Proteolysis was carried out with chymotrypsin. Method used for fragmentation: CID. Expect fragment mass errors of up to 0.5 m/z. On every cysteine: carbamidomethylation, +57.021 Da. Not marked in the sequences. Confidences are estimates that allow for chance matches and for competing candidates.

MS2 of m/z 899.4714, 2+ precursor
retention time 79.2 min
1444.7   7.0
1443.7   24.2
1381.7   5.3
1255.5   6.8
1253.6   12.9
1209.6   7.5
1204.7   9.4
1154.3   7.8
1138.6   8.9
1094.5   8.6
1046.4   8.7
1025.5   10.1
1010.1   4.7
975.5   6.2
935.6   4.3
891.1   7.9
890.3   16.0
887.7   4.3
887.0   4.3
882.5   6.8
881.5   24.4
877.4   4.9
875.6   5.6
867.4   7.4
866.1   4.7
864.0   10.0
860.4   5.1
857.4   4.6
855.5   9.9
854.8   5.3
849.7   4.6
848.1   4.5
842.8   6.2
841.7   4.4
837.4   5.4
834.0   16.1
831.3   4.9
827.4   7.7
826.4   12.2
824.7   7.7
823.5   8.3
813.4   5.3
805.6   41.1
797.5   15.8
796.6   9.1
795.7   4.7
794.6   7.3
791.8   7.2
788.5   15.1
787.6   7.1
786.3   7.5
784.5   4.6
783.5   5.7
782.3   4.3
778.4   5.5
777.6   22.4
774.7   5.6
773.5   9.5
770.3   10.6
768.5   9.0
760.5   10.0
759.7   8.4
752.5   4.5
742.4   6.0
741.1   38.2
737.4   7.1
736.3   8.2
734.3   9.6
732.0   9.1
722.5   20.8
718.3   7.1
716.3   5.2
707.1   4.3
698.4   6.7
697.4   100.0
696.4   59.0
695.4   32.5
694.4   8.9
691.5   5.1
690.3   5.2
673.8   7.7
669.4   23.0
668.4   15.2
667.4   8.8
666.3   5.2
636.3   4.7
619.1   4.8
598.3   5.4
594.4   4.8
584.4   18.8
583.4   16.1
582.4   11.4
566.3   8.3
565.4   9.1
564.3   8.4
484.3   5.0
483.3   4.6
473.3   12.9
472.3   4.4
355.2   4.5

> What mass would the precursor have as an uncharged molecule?
A neutral mass of 1796.928 Da follows from (m/z − 1.00728) × 2.

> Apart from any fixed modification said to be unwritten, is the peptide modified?
No, nothing to report.

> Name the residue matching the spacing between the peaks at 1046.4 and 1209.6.
Between the peaks lies a gap of 163.2, matching tyrosine (Y), for which the residue mass is 163.1.

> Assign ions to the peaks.
b14 2+ or b7-H2O 805.6
b13 2+ 741.1
y13 1443.7
y13 2+ 722.5
b15 2+ or y15-H2O 2+ 834.0
precursor-H2O 2+ 890.3
b11 1253.6
b9 1025.5
b6-H2O 734.3
y7 773.5
b10 1138.6
y10 1046.4
b7 823.5
y11 1209.6
y13 M+1 1444.7
y9 975.5
y7 M+1 774.7
b12 1381.7
b3 355.2
b6 752.5

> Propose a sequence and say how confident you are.
1) LIQPHYASDLDKVEGL | near certain

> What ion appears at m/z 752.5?
m/z 752.5 corresponds to b6, i.e. the first 6 residues (LIQPHY), charge 1+.

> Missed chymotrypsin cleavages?
Uncut after L1, Y6 and L10; total 3.